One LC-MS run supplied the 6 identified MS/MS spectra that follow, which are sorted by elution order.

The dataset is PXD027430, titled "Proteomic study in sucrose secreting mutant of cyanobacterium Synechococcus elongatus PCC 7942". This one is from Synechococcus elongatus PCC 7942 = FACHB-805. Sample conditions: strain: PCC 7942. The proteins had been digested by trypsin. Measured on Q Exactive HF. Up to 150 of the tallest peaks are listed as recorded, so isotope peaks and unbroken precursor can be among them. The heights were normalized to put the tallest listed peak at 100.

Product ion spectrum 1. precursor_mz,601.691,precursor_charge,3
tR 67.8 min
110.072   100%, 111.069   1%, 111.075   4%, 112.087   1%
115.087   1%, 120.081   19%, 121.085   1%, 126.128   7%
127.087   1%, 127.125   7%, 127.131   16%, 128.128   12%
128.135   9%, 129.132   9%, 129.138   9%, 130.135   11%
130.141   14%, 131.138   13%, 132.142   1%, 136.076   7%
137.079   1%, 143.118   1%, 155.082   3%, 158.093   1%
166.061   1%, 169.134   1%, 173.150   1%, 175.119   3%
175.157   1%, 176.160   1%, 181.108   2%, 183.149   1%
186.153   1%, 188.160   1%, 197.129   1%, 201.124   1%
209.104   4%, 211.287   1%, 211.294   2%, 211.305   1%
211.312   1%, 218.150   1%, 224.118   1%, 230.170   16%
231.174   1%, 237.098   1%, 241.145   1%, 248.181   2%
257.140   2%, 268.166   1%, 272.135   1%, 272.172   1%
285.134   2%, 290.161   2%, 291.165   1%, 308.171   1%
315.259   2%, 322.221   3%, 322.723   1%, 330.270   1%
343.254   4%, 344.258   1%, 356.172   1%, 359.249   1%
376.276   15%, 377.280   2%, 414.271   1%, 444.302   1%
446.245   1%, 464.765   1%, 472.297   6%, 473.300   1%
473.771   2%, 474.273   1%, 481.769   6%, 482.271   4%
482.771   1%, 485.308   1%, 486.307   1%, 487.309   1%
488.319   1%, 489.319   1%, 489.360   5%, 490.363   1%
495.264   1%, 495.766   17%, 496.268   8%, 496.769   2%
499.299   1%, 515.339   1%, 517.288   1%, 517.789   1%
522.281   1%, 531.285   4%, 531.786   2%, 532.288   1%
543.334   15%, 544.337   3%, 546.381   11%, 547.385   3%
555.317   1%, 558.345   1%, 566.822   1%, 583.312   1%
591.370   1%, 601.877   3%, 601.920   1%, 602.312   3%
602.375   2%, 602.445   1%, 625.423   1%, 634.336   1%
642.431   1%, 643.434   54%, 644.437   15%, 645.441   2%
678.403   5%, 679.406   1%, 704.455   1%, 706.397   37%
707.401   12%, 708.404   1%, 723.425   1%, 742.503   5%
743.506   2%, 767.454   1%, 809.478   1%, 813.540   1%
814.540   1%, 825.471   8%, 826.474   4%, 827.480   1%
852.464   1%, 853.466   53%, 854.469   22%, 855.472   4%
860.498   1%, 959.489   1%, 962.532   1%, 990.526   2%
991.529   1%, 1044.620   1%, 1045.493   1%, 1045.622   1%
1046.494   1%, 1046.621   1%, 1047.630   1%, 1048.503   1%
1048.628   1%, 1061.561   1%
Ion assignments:
- H immonium, 110.072
- H immonium isotope, 111.075
- F immonium, 120.081
- F immonium isotope, 121.085
- reporter, 126.128
- PG-CO internal, 127.087
- reporter, 127.125
- reporter, 127.131
- reporter, 128.128
- reporter, 128.135
- reporter, 129.132
- reporter, 129.138
- reporter, 130.135
- reporter, 130.141
- reporter, 131.138
- reporter isotope, 132.142
- Y immonium, 136.076
- Y immonium isotope, 137.079
- PG internal, 155.082
- VP-CO internal, 169.134
- HA-CO internal, 181.108
- VP internal, 197.129
- HA internal, 209.104
- tag ion, 230.170
- tag ion isotope, 231.174
- FH-CO internal, 257.140
- AVP internal, 268.166
- FH internal, 285.134
- HAV internal, 308.171
- a1, 315.259
- y4++, 322.221
- y4++ isotope, 322.723
- b1, 343.254
- b1 isotope, 344.258
- FHA internal, 356.172
- y1-NH3, 359.249
- y1, 376.276
- y1 isotope, 377.280
- a2, 444.302
- b2, 472.297
- b2 isotope, 473.300
- y2, 489.360
- y2 isotope, 490.363
- b6++, 495.766
- b6++ isotope, 496.268
- b6++ 2nd isotope, 496.769
- a3, 515.339
- b7-H2O++, 522.281
- b7++, 531.285
- b7++ isotope, 531.786
- b7++ 2nd isotope, 532.288
- b3, 543.334
- b3 isotope, 544.337
- y3, 546.381
- y3 isotope, 547.385
- y4-H2O, 625.423
- y4, 643.434
- y4 isotope, 644.437
- y4 2nd isotope, 645.441
- a4, 678.403
- a4 isotope, 679.406
- b4, 706.397
- b4 isotope, 707.401
- b4 2nd isotope, 708.404
- y5, 742.503
- y5 isotope, 743.506
- y6, 813.540
- y6 isotope, 814.540
- a5, 825.471
- a5 isotope, 826.474
- a5 2nd isotope, 827.480
- b5, 853.466
- b5 isotope, 854.469
- b5 2nd isotope, 855.472
- a6, 962.532
- b6, 990.526
- b6 isotope, 991.529
- b7, 1061.561
Top candidate: (tmt)-LEAYFHAVPGLK(tmt)
Confidence: 0.99
PTMs: a TMT 6/10/11-plex tag on the N-terminus and a TMT 6/10/11-plex tag on K12 | Cleavages seen: 11 of 11 | From protein: Pyruvate/2-oxoglutarate dehydrogenase complex dehydrogenase (E1) component (Synpcc7942_0143, Q31RZ4) | Location: 132-143 | Taxon: Synechococcus elongatus | Stretches of unproven order: none

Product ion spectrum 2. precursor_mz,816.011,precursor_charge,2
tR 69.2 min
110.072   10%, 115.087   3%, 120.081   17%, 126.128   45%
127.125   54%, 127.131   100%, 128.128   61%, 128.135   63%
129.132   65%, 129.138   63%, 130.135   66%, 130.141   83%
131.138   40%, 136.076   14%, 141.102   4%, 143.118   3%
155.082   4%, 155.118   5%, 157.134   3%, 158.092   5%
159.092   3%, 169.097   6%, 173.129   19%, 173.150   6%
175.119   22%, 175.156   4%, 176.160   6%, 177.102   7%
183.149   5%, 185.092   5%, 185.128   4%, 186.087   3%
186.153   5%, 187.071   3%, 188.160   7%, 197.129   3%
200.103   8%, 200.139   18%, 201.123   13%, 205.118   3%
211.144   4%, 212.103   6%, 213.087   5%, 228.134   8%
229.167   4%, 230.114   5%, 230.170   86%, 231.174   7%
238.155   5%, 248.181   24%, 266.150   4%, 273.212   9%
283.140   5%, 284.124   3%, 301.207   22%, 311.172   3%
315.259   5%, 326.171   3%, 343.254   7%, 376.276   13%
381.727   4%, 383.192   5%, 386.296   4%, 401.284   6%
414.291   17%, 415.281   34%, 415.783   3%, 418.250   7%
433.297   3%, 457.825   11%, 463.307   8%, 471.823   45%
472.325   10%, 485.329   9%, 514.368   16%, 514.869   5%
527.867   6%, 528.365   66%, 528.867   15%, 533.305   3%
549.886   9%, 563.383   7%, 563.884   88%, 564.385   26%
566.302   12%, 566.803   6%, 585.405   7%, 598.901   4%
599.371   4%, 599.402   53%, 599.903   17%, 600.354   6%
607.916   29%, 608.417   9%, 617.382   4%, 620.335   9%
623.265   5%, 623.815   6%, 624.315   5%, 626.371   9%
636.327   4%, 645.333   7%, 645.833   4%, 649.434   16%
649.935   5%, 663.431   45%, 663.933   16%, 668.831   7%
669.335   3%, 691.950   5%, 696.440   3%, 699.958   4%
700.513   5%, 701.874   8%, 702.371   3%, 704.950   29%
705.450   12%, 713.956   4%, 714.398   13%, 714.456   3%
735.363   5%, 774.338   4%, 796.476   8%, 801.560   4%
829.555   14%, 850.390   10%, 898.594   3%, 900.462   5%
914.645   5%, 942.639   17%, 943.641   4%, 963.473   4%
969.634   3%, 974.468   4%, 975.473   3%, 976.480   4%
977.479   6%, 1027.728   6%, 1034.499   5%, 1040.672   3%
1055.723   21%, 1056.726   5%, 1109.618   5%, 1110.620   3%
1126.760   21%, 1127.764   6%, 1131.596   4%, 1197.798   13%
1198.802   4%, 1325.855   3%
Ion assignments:
- reporter, 126.128
- reporter, 127.125
- reporter, 127.131
- reporter, 128.128
- reporter, 128.135
- reporter, 129.132
- reporter, 129.138
- reporter, 130.135
- reporter, 130.141
- reporter, 131.138
- y2, 205.118
- tag ion, 230.170
- tag ion isotope, 231.174
- a1, 315.259
- b1, 343.254
- b5++, 528.365
- b5++ isotope, 528.867
- b6++, 563.884
- b6++ isotope, 564.385
- b7++, 599.402
- b7++ isotope, 599.903
- b8++, 663.431
- b8++ isotope, 663.933
- b2, 700.513
- b9-H2O++, 704.950
- b9-H2O++ isotope, 705.450
- b9++, 713.956
- b9++ isotope, 714.456
- a3, 801.560
- b3, 829.555
- a4, 914.645
- b4, 942.639
- b4 isotope, 943.641
- a5, 1027.728
- b5, 1055.723
- b5 isotope, 1056.726
- b6, 1126.760
- b6 isotope, 1127.764
- b7, 1197.798
- b7 isotope, 1198.802
- b8, 1325.855
Top candidate: (tmt)-LK(tmt)ELLAAQTVS
Confidence: 0.99
PTMs: a TMT 6/10/11-plex tag on the N-terminus and a TMT 6/10/11-plex tag on K2 | Cleavages seen: 9 of 10 | Stretches of unproven order: V10-S11

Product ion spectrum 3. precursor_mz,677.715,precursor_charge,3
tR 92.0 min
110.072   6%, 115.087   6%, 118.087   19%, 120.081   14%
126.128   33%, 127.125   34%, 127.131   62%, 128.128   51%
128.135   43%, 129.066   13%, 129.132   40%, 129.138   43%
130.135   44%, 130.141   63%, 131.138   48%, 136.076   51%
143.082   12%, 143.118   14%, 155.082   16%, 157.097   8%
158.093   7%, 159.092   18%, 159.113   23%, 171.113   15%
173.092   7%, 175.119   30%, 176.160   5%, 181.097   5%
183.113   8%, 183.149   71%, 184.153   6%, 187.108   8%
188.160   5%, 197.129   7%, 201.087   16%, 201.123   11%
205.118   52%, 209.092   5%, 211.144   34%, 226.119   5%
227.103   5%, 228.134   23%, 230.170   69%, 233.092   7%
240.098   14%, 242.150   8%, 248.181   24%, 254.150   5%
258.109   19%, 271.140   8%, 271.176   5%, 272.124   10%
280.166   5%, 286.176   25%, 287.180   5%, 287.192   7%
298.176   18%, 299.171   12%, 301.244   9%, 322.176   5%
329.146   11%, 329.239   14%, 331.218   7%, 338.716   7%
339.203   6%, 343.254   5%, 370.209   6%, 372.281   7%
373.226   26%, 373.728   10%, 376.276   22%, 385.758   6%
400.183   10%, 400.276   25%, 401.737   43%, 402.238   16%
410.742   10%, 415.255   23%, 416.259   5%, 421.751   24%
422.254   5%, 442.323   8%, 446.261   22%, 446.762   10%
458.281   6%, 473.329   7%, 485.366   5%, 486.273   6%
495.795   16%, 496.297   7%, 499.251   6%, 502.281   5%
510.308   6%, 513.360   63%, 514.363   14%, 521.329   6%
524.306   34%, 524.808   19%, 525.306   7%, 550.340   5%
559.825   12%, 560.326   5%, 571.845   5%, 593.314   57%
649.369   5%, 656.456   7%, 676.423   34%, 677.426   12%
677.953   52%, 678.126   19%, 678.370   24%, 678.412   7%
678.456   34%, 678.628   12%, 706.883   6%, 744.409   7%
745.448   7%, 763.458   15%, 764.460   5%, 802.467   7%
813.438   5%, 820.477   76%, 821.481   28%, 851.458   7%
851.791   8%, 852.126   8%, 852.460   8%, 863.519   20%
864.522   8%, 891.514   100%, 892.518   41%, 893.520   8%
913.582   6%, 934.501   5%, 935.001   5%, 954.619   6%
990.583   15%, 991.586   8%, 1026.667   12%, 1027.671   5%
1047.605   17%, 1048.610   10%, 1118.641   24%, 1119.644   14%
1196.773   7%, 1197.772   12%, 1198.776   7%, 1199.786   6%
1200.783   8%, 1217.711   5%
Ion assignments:
- y1, 118.087
- reporter, 126.128
- reporter, 127.125
- reporter, 127.131
- reporter, 128.128
- reporter, 128.135
- reporter, 129.132
- reporter, 129.138
- reporter, 130.135
- reporter, 130.141
- reporter, 131.138
- Y immonium, 136.076
- y2-H2O, 187.108
- y2, 205.118
- GAV internal, 228.134
- tag ion, 230.170
- AVA internal, 242.150
- AAE internal, 272.124
- PIS-H2O internal, 280.166
- b1, 287.192
- PIS internal, 298.176
- AVGA internal, 299.171
- AEQ internal, 329.146
- QPI internal, 339.203
- a2, 372.281
- AAEQ internal, 400.183
- b2, 400.276
- y4, 415.255
- y4 isotope, 416.259
- a3, 485.366
- b3, 513.360
- b3 isotope, 514.363
- b5-H2O, 745.448
- b5, 763.458
- b5 isotope, 764.460
- b6-H2O, 802.467
- b6, 820.477
- b6 isotope, 821.481
- a7, 863.519
- a7 isotope, 864.522
- b7, 891.514
- b7 isotope, 892.518
- b7 2nd isotope, 893.520
- b8, 990.583
- b8 isotope, 991.586
- b9, 1047.605
- b9 isotope, 1048.610
- b10, 1118.641
- b10 isotope, 1119.644
- b11, 1217.711
Top candidate: (tmt)-GLLYSGAVGAVAAEQPISV
Confidence: 0.99
PTMs: a TMT 6/10/11-plex tag on the N-terminus | Cleavages seen: 13 of 18 | From protein: Pyruvate kinase (Synpcc7942_0098, Q31S39) | Location: 576-594 | Taxon: Synechococcus elongatus | Stretches of unproven order: Y4-S5, A12-Q15, P16-I17

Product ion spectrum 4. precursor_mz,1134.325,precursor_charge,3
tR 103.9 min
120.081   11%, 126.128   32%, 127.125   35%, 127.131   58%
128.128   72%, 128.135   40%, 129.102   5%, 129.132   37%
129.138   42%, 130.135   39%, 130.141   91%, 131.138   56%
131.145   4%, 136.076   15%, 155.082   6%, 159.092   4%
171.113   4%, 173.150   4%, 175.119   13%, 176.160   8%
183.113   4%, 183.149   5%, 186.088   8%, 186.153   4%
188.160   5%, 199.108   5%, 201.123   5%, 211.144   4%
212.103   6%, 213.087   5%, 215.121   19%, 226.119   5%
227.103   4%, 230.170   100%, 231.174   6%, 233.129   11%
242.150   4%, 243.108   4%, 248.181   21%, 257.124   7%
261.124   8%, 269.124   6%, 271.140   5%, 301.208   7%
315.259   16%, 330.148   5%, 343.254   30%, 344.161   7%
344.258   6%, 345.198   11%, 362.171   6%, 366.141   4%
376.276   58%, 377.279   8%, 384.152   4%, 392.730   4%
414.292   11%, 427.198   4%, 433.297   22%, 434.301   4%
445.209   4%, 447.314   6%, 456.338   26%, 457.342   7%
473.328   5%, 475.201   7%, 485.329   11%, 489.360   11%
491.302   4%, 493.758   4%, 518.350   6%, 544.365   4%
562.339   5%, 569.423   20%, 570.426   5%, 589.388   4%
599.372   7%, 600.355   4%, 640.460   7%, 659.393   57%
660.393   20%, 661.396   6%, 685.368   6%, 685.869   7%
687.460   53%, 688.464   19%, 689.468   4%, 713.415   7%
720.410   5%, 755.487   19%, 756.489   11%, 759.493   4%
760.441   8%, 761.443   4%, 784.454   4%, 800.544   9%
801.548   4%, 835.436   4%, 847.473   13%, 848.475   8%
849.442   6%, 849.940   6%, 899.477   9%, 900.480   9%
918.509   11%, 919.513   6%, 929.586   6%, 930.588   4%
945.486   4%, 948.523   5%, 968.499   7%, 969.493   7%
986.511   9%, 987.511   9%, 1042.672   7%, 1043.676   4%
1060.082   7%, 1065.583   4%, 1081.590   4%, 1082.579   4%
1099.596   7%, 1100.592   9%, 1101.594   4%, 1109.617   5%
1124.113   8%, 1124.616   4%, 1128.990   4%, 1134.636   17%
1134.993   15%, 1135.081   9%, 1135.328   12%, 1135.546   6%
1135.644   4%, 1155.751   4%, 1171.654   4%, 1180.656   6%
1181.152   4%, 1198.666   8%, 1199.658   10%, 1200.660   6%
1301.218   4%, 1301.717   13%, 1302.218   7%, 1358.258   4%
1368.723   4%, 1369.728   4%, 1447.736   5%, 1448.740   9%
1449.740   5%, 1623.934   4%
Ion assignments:
- reporter, 126.128
- reporter, 127.125
- reporter, 127.131
- reporter, 128.128
- reporter, 128.135
- reporter, 129.132
- reporter, 129.138
- reporter, 130.135
- reporter, 130.141
- reporter, 131.138
- reporter, 131.145
- tag ion, 230.170
- tag ion isotope, 231.174
- a1, 315.259
- b1, 343.254
- b1 isotope, 344.258
- y1, 376.276
- y1 isotope, 377.279
- b2, 456.338
- b2 isotope, 457.342
- y2, 489.360
- b3, 569.423
- b3 isotope, 570.426
- b4, 640.460
- y4, 687.460
- y4 isotope, 688.464
- y4 2nd isotope, 689.468
- b5, 755.487
- b5 isotope, 756.489
- y5, 800.544
- y5 isotope, 801.548
- y6, 929.586
- y6 isotope, 930.588
- y7, 1042.672
- y7 isotope, 1043.676
- y8, 1155.751
- b10, 1171.654
- b20++, 1301.218
- b12-H2O, 1369.728
Top candidate: (tmt)-ILLADSGTGNSEEMLK(tmt)QLLEIPTLK(tmt)
Confidence: 0.99
PTMs: a TMT 6/10/11-plex tag on the N-terminus, a TMT 6/10/11-plex tag on K16 and a TMT 6/10/11-plex tag on K25 | Cleavages seen: 13 of 24 | Stretches of unproven order: S6-N10, S11-Q17, P22-T23

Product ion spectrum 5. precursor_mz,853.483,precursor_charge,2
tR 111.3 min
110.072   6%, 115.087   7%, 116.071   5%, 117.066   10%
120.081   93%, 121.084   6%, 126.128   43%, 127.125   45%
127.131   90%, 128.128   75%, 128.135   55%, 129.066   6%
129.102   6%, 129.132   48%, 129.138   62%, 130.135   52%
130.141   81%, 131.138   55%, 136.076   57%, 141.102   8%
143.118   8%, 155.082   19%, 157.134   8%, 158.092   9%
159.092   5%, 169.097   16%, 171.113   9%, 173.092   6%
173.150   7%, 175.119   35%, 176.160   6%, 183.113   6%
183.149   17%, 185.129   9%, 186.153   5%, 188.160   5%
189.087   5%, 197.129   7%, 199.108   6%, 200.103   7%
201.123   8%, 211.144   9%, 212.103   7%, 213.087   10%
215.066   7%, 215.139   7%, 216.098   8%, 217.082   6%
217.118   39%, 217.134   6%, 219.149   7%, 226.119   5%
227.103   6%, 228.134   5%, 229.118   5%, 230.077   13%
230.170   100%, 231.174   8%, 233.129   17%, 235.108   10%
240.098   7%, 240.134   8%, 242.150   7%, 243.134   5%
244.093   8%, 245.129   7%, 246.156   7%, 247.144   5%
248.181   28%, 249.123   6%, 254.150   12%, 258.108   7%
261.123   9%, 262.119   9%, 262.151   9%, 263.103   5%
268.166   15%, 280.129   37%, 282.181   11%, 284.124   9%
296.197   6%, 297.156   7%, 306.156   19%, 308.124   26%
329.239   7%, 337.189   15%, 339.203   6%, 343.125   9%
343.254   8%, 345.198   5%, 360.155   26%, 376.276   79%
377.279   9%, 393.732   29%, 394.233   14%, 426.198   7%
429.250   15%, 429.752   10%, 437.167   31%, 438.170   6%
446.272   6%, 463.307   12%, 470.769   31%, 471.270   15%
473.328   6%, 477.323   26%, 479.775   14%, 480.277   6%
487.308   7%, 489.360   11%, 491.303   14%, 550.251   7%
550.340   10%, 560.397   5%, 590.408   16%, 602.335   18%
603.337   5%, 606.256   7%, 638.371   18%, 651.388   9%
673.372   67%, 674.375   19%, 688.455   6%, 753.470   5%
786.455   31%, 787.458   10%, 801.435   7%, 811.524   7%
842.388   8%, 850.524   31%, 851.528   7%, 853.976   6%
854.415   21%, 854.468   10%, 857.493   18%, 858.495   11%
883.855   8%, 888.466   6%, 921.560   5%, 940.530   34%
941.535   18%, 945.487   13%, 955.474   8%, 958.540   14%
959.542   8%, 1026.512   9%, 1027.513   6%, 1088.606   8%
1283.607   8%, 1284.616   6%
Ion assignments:
- F immonium, 120.081
- F immonium isotope, 121.084
- reporter, 126.128
- reporter, 127.125
- reporter, 127.131
- reporter, 128.128
- reporter, 128.135
- reporter, 129.132
- reporter, 129.138
- reporter, 130.135
- reporter, 130.141
- reporter, 131.138
- y2-H2O, 199.108
- y2, 217.118
- tag ion, 230.170
- tag ion isotope, 231.174
- b4, 602.335
- b4 isotope, 603.337
- b5, 673.372
- b5 isotope, 674.375
- b6, 786.455
- b6 isotope, 787.458
- b7, 857.493
- b7 isotope, 858.495
- b8-H2O, 940.530
- b8-H2O isotope, 941.535
- b8, 958.540
- b8 isotope, 959.542
Top candidate: (tmt)-ATAEAIATFVATLPT
Confidence: 0.90
PTMs: a TMT 6/10/11-plex tag on the N-terminus | Cleavages seen: 6 of 14 | Stretches of unproven order: A1-E4, F9-L13, P14-T15

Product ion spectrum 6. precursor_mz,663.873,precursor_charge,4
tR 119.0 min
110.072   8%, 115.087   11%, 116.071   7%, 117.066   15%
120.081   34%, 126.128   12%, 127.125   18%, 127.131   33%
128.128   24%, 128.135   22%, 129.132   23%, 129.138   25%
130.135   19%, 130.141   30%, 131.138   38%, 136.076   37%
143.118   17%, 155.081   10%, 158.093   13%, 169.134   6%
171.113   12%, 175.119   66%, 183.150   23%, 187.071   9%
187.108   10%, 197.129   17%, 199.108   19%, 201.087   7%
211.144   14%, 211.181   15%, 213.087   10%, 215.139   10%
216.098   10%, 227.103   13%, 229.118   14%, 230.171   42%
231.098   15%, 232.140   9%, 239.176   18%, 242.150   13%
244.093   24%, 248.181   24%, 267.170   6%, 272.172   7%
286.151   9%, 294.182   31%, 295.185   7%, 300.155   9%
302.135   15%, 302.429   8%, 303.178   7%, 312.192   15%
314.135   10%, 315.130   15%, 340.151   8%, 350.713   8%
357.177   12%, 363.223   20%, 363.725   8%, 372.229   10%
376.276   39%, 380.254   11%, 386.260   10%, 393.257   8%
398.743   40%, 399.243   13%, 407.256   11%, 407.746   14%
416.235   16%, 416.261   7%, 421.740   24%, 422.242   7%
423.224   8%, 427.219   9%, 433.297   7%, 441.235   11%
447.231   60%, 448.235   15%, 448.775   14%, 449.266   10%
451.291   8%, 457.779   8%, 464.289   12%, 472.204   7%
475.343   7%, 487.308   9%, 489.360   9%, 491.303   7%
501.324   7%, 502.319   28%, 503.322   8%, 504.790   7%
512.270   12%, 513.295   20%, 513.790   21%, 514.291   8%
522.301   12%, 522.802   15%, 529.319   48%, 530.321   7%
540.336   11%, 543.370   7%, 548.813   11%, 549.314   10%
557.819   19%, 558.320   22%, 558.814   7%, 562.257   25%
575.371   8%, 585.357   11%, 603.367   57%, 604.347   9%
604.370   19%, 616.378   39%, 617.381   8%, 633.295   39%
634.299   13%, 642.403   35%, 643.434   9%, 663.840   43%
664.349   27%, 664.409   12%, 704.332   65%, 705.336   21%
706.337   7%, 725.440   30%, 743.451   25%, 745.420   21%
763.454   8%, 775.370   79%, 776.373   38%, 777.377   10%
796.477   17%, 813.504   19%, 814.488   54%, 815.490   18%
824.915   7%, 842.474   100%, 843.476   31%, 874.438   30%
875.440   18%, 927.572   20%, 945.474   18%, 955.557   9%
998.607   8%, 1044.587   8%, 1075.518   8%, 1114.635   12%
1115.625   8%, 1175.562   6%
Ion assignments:
- reporter, 126.128
- reporter, 127.125
- reporter, 127.131
- reporter, 128.128
- reporter, 128.135
- reporter, 129.132
- reporter, 129.138
- reporter, 130.135
- reporter, 130.141
- reporter, 131.138
- y1-NH3, 158.093
- y1, 175.119
- tag ion, 230.171
- y2-NH3, 286.151
- LAD internal, 300.155
- y2, 303.178
- PES internal, 314.135
- ADQ internal, 315.130
- DQL internal, 357.177
- b2, 416.235
- y3, 416.261
- y7++, 421.740
- y7++ isotope, 422.242
- IPES internal, 427.219
- DQLD internal, 472.204
- a3, 501.324
- b3, 529.319
- b3 isotope, 530.321
- y5, 616.378
- y5 isotope, 617.381
- b4, 642.403
- b5-H2O, 725.440
- b5, 743.451
- y6, 745.420
- b6-H2O, 796.477
- b6, 814.488
- b6 isotope, 815.490
- y7, 842.474
- y7 isotope, 843.476
- b7, 927.572
- y8, 955.557
- b8, 998.607
Top candidate: (tmt)-DAILTALADQLDVEIPESLLQR
Confidence: 0.99
PTMs: a TMT 6/10/11-plex tag on the N-terminus | Cleavages seen: 14 of 21 | Stretches of unproven order: D1-A2, D9-E14, S18-L19